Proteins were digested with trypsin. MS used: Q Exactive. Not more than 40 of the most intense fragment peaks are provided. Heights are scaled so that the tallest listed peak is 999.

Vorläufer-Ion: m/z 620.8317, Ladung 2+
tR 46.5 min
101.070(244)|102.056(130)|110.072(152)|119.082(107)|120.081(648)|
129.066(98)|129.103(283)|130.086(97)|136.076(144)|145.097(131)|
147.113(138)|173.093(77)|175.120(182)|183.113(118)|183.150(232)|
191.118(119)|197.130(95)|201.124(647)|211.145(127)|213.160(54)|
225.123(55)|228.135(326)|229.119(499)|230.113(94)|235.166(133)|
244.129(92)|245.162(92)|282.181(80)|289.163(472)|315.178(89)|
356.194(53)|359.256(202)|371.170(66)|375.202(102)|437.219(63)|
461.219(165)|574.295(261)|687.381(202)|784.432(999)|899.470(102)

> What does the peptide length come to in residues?
It has 11 residues.

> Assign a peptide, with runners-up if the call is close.
VELDPIAVDNR [99%]

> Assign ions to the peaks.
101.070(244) [?]|102.056(130) [E immonium]|110.072(152) [?]|119.082(107) [?]|120.081(648) [?]|
129.066(98) [?]|129.103(283) [?]|130.086(97) [?]|136.076(144) [?]|145.097(131) [?]|
147.113(138) [?]|173.093(77) [?]|175.120(182) [y(1)+]|183.113(118) [?]|183.150(232) [internal PI-CO]|
191.118(119) [?]|197.130(95) [?]|201.124(647) [a(2)+]|211.145(127) [internal PI]|213.160(54) [?]|
225.123(55) [?]|228.135(326) [?]|229.119(499) [b(2)+]|230.113(94) [?]|235.166(133) [?]|
244.129(92) [?]|245.162(92) [?]|282.181(80) [internal PIA]|289.163(472) [y(2)+]|315.178(89) [?]|
356.194(53) [?]|359.256(202) [?]|371.170(66) [?]|375.202(102) [?]|437.219(63) [?]|
461.219(165) [?]|574.295(261) [y(5)+]|687.381(202) [y(6)+]|784.432(999) [y(7)+]|899.470(102) [y(8)+]

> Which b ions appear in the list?
b2.